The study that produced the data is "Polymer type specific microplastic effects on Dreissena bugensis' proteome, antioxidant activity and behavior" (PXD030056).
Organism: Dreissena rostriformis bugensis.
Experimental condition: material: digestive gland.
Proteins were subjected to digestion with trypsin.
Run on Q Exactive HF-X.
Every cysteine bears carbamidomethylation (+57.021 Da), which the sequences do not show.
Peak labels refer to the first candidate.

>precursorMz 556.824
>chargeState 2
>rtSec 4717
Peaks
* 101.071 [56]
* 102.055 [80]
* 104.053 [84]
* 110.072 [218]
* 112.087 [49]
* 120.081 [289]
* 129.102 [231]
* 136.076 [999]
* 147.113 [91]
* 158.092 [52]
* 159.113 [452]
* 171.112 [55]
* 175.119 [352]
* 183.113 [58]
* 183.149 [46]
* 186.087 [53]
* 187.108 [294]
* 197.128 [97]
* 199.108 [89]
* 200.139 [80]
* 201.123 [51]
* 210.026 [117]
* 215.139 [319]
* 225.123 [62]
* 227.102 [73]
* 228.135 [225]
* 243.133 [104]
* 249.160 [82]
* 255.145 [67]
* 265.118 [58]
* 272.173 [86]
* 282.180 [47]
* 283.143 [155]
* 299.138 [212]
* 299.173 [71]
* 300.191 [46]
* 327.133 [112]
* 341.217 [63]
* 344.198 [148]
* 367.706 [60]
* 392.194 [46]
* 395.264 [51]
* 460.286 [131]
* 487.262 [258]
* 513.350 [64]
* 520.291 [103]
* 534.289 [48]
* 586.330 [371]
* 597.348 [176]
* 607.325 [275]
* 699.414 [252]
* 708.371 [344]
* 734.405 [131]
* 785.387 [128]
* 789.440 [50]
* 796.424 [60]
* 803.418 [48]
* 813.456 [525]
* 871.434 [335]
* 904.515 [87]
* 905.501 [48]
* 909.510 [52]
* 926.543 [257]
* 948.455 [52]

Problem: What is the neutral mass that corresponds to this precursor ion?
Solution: From (m/z − 1.00728) × 2 we get 1111.633 Da.

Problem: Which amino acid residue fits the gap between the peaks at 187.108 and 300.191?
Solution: gap=113.083; residue=leucine or isoleucine (L/I); residue mass=113.084

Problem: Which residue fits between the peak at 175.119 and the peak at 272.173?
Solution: The peaks are 97.054 apart, matching proline (P) with residue mass 97.053.

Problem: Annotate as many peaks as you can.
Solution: y1 = 175.119; y2 = 272.173; y4 = 487.262; y5 = 586.330; y6 = 699.414; y7 = 813.456; y8 = 926.543; b2 = 187.108; b3 = 300.191; y1-NH3 = 158.092; y2-NH3 = 255.145; y7-NH3 = 796.424; y8-NH3 = 909.510; b3-H2O = 282.180; a2 = 159.113; INL internal = 341.217; R-NH3 immonium = 112.087

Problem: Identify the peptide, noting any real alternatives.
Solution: SVINLVNTPR - secure, 99%